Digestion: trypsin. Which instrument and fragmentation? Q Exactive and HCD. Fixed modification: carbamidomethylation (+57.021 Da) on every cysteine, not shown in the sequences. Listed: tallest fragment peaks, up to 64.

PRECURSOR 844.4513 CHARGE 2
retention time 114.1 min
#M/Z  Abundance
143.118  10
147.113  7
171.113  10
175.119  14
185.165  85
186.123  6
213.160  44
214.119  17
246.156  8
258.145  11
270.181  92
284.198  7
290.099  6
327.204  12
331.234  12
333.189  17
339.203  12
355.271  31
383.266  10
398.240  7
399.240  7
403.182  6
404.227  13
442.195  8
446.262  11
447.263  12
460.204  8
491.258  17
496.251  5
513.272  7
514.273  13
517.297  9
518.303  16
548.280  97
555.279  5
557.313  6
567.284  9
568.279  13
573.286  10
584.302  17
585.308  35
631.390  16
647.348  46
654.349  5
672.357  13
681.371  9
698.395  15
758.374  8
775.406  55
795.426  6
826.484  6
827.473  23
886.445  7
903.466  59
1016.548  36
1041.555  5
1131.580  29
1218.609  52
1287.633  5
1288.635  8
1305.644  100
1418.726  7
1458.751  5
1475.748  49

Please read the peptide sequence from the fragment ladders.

The precursor ion (m/z 844.4513, charge 2+) has a neutral mass of 1686.888 Da.

y ladder from the C-terminus, baseline water + proton = 19.018:
y1 175.119: +156.101 = R
y2 246.156: +71.037 = A
y3 333.189: +87.033 = S
y4 404.227: +71.038 = A
y5 491.258: +87.031 = S
y6 548.280: +57.022 = G
y7 647.348: +99.068 = V
y8 775.406: +128.058 = Q
y9 903.466: +128.060 = Q
y10 1016.548: +113.082 = L/I
y11 1131.580: +115.032 = D
y12 1218.609: +87.029 = S
y13 1305.644: +87.035 = S
y14 1418.726: +113.082 = L/I
y15 1475.748: +57.022 = G
From the end of the y ladder to the whole peptide (MH+): 212.15 = maybe L/I + V; order not shown

b series, N-terminal residue first, counted from a proton (1.007):
b2 213.160: +212.153 = maybe L/I + V; order not shown
b3 270.181: +57.021 = G
b4 383.266: +113.085 = L/I
b? 672.357: +289.091 = maybe C(+57.02) + E; order not shown
b? 1041.555: +369.198 = a gap, left open

Reading, N- to C-terminus: <gap 212.153>GLSSDLQQVGSASAR (unresolved stretches are given as masses). Each L may be isoleucine.

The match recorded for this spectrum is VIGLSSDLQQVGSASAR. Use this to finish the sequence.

212.153: VI, 212.152 by calculation
Total: 1686.890 Da calculated, 1686.888 Da from the precursor.

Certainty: very high, 99%
Fragment matches:
* 175.12 = y1
* 246.16 = y2
* 333.19 = y3
* 404.23 = y4
* 491.26 = y5
* 548.28 = y6
* 647.35 = y7
* 775.41 = y8
* 903.47 = y9
* 1016.55 = y10
* 1131.58 = y11
* 1218.61 = y12
* 1305.64 = y13
* 1418.73 = y14
* 1475.75 = y15
* 213.16 = b2
* 270.18 = b3
* 383.27 = b4
* 672.36 = b7
* 1041.56 = b10
* 758.37 = y8-17
* 886.45 = y9-17
* 1287.63 = y13-18
* 654.35 = b7-18
* 185.17 = a2
* 355.27 = a4
* 143.12 = internal IG-28
* 171.11 = internal IG
* 258.15 = internal GLS
* 284.20 = internal IGL
* 290.10 = internal SSD
* 403.18 = internal LSSD